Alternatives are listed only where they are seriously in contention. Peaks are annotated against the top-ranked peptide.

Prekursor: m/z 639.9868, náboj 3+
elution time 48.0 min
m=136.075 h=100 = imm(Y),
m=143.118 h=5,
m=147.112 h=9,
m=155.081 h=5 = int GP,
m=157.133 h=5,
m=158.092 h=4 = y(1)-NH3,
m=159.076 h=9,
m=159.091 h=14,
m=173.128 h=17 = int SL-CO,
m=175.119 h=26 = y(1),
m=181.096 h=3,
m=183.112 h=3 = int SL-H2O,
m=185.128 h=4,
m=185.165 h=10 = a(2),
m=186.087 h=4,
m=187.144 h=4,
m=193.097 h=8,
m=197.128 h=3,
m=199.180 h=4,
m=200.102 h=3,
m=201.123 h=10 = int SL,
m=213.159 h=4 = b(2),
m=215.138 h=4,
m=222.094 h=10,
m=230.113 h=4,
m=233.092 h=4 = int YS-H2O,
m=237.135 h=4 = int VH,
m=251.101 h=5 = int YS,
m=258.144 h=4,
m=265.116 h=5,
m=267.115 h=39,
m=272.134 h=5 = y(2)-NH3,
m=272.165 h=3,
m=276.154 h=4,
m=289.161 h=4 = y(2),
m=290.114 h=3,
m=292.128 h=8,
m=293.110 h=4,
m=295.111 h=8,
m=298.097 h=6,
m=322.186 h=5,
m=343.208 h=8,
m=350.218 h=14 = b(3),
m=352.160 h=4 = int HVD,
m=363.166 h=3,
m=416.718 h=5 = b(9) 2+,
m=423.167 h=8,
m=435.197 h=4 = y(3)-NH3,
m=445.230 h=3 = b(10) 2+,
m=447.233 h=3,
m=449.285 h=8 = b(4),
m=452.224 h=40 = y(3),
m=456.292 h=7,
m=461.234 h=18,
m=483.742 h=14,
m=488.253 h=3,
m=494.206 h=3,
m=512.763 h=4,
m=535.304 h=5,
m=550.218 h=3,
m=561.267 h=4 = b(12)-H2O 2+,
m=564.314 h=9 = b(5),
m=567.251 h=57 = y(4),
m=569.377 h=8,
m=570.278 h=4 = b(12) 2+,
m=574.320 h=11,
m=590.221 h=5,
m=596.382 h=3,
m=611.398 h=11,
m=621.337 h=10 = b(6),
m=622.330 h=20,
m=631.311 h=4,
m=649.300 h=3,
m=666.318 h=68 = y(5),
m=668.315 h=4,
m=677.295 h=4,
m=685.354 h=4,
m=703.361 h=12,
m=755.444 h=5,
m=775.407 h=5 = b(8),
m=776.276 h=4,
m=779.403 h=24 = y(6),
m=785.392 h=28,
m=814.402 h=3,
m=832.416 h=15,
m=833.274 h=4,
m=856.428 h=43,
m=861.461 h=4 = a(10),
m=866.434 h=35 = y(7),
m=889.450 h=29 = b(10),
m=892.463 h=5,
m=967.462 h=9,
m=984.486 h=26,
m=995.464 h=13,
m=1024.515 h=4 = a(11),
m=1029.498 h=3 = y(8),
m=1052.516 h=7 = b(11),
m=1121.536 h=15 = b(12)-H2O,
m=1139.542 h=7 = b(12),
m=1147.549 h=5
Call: LVHVDGPGGGYSLVDYNR
Certainty: 0.99
Calculated mass: 1916.9381 Da
Precursor mass error: +0.3 ppm
Bond coverage: 15 of 17
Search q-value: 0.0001
Precursor neutral mass: 1916.939 Da
Order not shown by the fragments: L1-V2, P7-G8

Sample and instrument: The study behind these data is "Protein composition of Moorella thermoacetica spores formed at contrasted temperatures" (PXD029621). Taxon: Moorella thermoacetica ATCC 39073. Experimental condition: strain: ATCC 39073; material: spores; treatment: sporulation at 55 °C; medium: meat liver agar; extract: total spore protein extract. Proteins were subjected to digestion with trypsin. How were the spectra acquired? On Exactive Plus, using HCD.